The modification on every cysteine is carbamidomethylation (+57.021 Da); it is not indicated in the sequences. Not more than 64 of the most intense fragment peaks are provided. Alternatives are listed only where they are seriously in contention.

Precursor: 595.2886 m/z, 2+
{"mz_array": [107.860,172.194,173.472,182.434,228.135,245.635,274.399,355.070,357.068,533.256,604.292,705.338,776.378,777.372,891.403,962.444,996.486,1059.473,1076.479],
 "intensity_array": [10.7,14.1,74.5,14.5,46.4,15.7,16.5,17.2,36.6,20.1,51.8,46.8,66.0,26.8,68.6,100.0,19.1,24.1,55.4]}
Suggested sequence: INADATAEQEK [99%]
PTMs: none | Chemical formula: C48H80N14O21 | Theoretical neutral mass: 1188.5622 Da | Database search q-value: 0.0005 | Source protein: arginine--tRNA ligase (msr1, B6JW82) | Location: 225-235 | Taxon: Schizosaccharomyces japonicus | Precursor neutral mass: 1188.563 Da
Identified fragments: 533.256: y4 | 604.292: y5 | 705.338: y6 | 776.378: y7 | 891.403: y8 | 962.444: y9 | 1076.479: y10 | 228.135: b2

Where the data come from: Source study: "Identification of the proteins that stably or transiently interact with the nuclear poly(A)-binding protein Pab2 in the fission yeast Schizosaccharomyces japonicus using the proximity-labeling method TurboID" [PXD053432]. The origin of the sample is Schizosaccharomyces japonicus. Conditions of this sample: material: vegetative cells; genotype: parental strain (untagged); treatment: no bait (parental control); extract: streptavidin enrichment of biotinylated proteins. Proteins were proteolysed with trypsin. For these measurements the instrument was Orbitrap Fusion and fragmentation was done by HCD.